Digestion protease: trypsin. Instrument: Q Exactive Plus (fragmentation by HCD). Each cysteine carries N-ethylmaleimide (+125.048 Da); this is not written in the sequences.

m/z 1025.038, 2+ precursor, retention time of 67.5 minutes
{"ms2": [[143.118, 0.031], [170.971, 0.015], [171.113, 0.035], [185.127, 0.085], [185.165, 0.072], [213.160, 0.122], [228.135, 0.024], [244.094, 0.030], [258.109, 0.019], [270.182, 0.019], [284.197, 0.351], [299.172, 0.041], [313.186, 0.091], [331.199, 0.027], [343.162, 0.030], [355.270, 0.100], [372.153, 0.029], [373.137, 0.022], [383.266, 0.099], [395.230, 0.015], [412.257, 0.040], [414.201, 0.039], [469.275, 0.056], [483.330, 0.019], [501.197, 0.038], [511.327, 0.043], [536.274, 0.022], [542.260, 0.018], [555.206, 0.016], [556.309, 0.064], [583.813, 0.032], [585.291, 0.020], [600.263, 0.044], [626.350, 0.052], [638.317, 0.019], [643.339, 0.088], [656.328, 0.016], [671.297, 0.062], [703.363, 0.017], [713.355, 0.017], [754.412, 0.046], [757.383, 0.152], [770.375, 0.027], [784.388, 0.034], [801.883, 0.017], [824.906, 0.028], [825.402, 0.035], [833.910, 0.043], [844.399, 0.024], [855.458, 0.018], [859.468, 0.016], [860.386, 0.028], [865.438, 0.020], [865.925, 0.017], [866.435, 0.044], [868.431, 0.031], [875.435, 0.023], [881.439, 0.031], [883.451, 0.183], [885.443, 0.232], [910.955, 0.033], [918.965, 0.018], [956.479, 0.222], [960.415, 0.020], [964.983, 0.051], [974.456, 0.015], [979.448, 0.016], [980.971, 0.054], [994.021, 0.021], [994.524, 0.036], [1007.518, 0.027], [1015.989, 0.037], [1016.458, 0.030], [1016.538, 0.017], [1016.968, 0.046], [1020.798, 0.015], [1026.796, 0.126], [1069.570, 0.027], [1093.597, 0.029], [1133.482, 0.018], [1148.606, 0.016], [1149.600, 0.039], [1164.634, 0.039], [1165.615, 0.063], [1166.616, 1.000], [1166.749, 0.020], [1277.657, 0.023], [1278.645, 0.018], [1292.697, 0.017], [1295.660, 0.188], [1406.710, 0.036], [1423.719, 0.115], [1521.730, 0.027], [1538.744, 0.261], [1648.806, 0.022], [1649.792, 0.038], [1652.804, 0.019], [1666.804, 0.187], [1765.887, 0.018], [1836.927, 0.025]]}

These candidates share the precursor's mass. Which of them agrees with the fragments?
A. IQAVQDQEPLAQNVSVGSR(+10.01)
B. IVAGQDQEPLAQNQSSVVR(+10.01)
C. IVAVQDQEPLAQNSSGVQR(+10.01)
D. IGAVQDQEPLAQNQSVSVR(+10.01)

C fits best.

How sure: 99%
Explained peaks:
143.118  VA-CO internal
171.113  VA internal
185.127  y1
185.165  a2
213.160  b2
228.135  VQ internal
244.094  QD internal
258.109  QE internal
270.182  VAV internal
284.197  b3
299.172  AVQ internal
313.186  y2
343.162  VQD internal
355.270  a4
372.153  QDQ internal
373.137  DQE internal
383.266  b4
395.230  y3-NH3
412.257  y3
414.201  AVQD internal
469.275  y4
483.330  a5
501.197  QDQE internal
511.327  b5
556.309  y5
583.813  y11^2+
626.350  b6
643.339  y6
703.363  y13-H2O^2+
754.412  b7
757.383  y7
824.906  y15-H2O^2+
825.402  y15-NH3^2+
833.910  y15^2+
855.458  a8
865.438  b8-H2O
866.435  b8-NH3
883.451  b8
885.443  y8
918.965  y17^2+
956.479  y9
1069.570  y10
1093.597  b10
1148.606  y11-H2O
1149.600  y11-NH3
1164.634  b11
1166.616  y11
1277.657  y12-H2O
1278.645  y12-NH3
1292.697  b12
1295.660  y12
1423.719  y13
1521.730  y14-NH3
1538.744  y14
1648.806  y15-H2O
1649.792  y15-NH3
1666.804  y15
1765.887  y16
1836.927  y17